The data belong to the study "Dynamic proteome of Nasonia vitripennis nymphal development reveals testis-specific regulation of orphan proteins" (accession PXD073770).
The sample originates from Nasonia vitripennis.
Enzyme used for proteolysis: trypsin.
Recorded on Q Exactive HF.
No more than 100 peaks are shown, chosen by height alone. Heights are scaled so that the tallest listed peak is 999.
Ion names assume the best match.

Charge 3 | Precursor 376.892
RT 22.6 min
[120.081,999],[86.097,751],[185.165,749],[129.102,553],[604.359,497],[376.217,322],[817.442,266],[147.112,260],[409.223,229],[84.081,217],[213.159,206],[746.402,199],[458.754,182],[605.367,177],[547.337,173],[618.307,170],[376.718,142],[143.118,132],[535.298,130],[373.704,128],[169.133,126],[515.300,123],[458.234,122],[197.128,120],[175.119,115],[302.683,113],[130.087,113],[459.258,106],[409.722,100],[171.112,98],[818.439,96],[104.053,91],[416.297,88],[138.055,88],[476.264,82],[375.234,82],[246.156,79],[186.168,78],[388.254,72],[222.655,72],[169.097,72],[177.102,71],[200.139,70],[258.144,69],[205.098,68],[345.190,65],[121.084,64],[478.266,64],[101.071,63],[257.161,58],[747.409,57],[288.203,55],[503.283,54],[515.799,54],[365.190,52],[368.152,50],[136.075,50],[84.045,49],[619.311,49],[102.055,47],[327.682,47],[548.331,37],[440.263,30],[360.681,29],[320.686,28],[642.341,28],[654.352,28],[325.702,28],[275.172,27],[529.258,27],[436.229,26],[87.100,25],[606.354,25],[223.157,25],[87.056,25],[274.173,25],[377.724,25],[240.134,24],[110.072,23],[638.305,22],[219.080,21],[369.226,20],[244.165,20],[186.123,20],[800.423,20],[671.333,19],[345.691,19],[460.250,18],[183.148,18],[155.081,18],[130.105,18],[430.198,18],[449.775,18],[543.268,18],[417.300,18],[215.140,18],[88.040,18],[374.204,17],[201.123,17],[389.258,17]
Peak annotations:
y(1): 147.11
y(2): 275.17
y(3): 388.25
y(4): 503.28
y(5): 618.31
y(6): 746.40
y(6)++: 373.70
y(7): 817.44
y(7)++: 409.22
y(8)++: 458.75
y(9)++: 515.30
b(2): 213.16
y(1)-H2O: 129.10
y(1)-NH3: 130.09
y(2)-H2O: 257.16
y(2)-NH3: 258.14
y(6)-NH3++: 365.19
a(2): 185.17
imm Q-NH3: 84.05
imm K-NH3: 84.08
imm L/I: 86.10
imm D: 88.04
imm Q: 101.07
imm L/I 13C: 87.10
y(1)-H2O 13C: 130.11
a(2) 13C: 186.17
y(6)++ 13C: 374.20
y(3) 13C: 389.26
y(7)++ 13C: 409.72
y(8)++ 13C: 459.26
y(9)++ 13C: 515.80
y(5) 13C: 619.31
y(6) 13C: 747.41
y(7) 13C: 818.44
Ranked matches:
1. VLVAKDDIQK (confident)
PTMs: none; Theoretical neutral mass: 1127.6550 Da; Matched intensity: 50%; Bond coverage: 9 of 9; Residues whose order the peaks leave open: none